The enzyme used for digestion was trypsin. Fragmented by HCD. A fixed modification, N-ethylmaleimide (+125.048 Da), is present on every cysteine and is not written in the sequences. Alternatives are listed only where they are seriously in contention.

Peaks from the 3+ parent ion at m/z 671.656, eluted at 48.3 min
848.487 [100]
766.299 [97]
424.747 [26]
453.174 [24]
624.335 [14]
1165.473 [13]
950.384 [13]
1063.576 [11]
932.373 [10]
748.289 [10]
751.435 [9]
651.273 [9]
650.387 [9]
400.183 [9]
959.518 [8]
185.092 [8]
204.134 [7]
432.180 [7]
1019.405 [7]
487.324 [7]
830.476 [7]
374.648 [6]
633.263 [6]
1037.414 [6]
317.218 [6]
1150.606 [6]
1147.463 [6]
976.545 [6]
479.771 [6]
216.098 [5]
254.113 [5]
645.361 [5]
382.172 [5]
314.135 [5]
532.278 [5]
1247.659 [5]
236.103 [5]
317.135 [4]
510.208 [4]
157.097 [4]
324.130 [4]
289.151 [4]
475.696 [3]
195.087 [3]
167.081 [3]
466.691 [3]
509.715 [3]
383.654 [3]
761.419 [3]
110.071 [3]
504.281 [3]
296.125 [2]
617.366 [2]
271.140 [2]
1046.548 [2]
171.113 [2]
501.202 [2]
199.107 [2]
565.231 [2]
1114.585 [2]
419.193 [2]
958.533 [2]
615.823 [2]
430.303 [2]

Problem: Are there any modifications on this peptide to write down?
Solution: No.

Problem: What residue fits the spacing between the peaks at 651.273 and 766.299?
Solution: gap=115.026; residue=aspartate (D); residue mass=115.027

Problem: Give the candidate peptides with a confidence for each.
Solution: HGEEPTDPSSQPTYGLLGK
Chance of being right: 99%

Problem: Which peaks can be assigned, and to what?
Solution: 110.071 [imm. H], 157.097 [int. PS-CO], 167.081 [int. PS-H2O], 171.113 [int. GL], 185.092 [int. PS], 195.087 [b2], 199.107 [int. PT], 204.134 [y2], 216.098 [int. SQ], 296.125 [int. PTD-H2O], 314.135 [int. PTD], 317.135 [b6-H2O++], 317.218 [y3], 324.130 [b3], 374.648 [b7-H2O++], 383.654 [b7++], 400.183 [int. PSSQ], 419.193 [int. PTYG], 424.747 [y8++], 430.303 [y4], 432.180 [b8++], 453.174 [b4], 466.691 [b9-H2O++], 475.696 [b9++], 479.771 [y9-H2O++], 487.324 [y5], 510.208 [b10-H2O++], 532.278 [int. PTYGL], 615.823 [y12-NH3++], 624.335 [y12++], 633.263 [b6-H2O], 645.361 [int. PTYGLL], 650.387 [y6], 651.273 [b6], 748.289 [b7-H2O], 751.435 [y7], 766.299 [b7], 830.476 [y8-H2O], 848.487 [y8], 932.373 [b9-H2O], 950.384 [b9], 958.533 [y9-H2O], 959.518 [y9-NH3], 976.545 [y9], 1019.405 [b10-H2O], 1037.414 [b10], 1046.548 [y10-NH3], 1063.576 [y10], 1147.463 [b11-H2O], 1150.606 [y11], 1165.473 [b11], 1247.659 [y12]

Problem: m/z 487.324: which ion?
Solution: The peak at m/z 487.324 comes from y5, that is, the last 5 residues (GLLGK), charge 1+.

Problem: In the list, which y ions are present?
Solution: y2, y3, y4, y5, y6, y7, y8, y9, y10, y11 and y12.

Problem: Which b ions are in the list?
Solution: b2, b3, b4, b6, b7, b8, b9, b10 and b11.

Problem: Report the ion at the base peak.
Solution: m/z 848.487 is identified as y8, representing the last 8 residues (PTYGLLGK), charge 1+.